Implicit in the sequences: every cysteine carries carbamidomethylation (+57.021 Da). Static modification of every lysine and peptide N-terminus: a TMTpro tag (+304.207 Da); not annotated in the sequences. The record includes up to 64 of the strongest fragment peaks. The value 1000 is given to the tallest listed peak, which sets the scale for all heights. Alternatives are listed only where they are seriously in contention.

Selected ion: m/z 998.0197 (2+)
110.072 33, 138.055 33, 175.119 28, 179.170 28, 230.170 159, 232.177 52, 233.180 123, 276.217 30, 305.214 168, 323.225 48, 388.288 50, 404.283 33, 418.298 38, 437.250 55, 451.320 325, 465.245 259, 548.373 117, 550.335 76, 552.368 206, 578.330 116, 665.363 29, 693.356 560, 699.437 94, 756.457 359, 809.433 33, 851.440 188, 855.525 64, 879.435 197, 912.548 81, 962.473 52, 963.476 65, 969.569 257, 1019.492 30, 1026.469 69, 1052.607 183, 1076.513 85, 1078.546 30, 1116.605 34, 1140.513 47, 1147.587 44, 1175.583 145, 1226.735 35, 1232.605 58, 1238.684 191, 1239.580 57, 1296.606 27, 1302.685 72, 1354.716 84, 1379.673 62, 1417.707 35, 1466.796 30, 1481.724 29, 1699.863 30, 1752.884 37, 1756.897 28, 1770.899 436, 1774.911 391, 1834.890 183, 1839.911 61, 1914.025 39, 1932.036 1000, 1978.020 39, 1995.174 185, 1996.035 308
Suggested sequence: CIDWM(ox)GGVGFTK, near certain
Mods: oxidation on M5
Molecular formula: C77[13C]14H141N17[15N]4O24S2
Precursor error: -0.1 ppm
Share of listed intensity explained: 52%
Bond coverage: 11 of 11
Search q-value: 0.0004
Precursor neutral mass: 1994.025 Da
Stretches of unproven order: none
Matched peaks:
- 305.214: cleaved tag
- 437.250: a1
- 451.320: y1
- 465.245: b1
- 550.335: a2
- 552.368: y2
- 578.330: b2
- 665.363: a3
- 693.356: b3
- 699.437: y3
- 756.457: y4
- 851.440: a4
- 855.525: y5
- 879.435: b4
- 912.548: y6
- 962.473: b5-64
- 969.569: y7
- 1019.492: b6-64
- 1026.469: b5
- 1052.607: y8-64
- 1076.513: b7-64
- 1116.605: y8
- 1140.513: b7
- 1175.583: b8-64
- 1232.605: b9-64
- 1238.684: y9-64
- 1239.580: b8
- 1296.606: b9
- 1302.685: y9
- 1379.673: b10-64
- 1417.707: y10
- 1466.796: y11-64

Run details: Organism: Python bivittatus. Experimental condition: material: heart ventricle tissue; mixed: pooled feeding timepoints (TMT multiplex). The sample was digested using trypsin. Measured on Q Exactive HF-X. Fragment m/z values are singly charged equivalents where a charge could be assigned, and as recorded otherwise.